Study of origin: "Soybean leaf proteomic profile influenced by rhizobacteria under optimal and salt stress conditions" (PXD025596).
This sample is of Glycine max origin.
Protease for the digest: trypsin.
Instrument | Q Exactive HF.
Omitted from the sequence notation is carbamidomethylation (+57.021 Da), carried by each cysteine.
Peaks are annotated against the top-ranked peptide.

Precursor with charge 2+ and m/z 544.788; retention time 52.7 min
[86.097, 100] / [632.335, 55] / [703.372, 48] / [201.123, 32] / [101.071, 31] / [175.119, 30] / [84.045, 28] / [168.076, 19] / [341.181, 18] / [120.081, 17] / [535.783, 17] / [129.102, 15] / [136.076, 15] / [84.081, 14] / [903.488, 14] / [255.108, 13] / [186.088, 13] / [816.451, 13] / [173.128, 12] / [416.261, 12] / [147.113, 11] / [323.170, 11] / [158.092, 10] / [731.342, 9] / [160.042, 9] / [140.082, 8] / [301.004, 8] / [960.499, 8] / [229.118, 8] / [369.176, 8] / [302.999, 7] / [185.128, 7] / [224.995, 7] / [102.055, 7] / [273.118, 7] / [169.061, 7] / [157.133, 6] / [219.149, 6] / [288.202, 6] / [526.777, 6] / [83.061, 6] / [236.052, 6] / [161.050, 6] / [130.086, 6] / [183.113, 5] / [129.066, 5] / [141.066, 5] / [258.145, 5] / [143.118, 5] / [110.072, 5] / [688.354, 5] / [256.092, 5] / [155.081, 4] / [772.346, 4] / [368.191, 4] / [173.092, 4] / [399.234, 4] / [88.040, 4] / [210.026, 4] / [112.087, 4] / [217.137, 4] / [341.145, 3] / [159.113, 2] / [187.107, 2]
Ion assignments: 86.097: Imm-L/I; 632.335: y5; 703.372: y6; 201.123: internal-SL; 101.071: a1; 175.119: y1; 84.045: Imm-E-H2O; 168.076: b2-H2O; 535.783: precursor-H2O++; 903.488: y8; 255.108: b3-H2O; 186.088: b2; 816.451: y7; 173.128: internal-SL-CO; 416.261: y3; 158.092: a2; 369.176: b4-NH3; 185.128: internal-LA; 102.055: Imm-E; 273.118: b3; 169.061: b2-NH3; 157.133: internal-LA-CO; 288.202: y2; 183.113: internal-SL-H2O; 258.145: internal-GSL; 256.092: b3-NH3; 368.191: b4-H2O; 399.234: y3-NH3; 112.087: Imm-R-NH3
Sequence: QGSLASEQLR
Certainty: 99%
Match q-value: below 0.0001
Observed mass: 1087.561 Da